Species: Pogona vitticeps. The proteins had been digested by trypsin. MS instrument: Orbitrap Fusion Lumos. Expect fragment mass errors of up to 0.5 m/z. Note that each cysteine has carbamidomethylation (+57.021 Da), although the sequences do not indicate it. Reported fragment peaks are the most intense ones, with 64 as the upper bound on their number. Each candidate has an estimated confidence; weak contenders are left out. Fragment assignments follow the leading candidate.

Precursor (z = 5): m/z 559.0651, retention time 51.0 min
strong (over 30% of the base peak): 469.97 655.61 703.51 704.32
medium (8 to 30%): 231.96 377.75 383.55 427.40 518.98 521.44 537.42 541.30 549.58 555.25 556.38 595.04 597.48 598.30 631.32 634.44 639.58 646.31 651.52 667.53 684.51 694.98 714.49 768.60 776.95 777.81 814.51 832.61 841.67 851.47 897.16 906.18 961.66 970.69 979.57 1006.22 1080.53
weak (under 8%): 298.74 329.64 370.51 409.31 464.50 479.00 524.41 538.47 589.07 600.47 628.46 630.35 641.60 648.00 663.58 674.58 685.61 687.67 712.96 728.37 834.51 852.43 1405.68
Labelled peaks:
mz,ion
600.47,y5
714.49,y6
851.47,y7
979.57,y8
1080.53,y9
597.48,y10(2+)
1405.68,y12
703.51,y12(2+)
776.95,y13(2+)
841.67,y14(2+)
906.18,y15(2+)
970.69,y16(2+)
1006.22,y17(2+)
537.42,b4
684.51,b5
832.61,y14-H2O(2+)
897.16,y15-H2O(2+)
685.61,b5 M+1
Possible sequences:
* YKMNFPAEEEFPDLTKHNNHMAK - very strong
Mods: none | Chemical formula: C124H183N33O37S2 | Theoretical neutral mass: 2790.2894 Da | Mass error: -0.1 ppm | Bonds covered: 14 of 22 | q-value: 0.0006 | Measured neutral mass: 2790.289 Da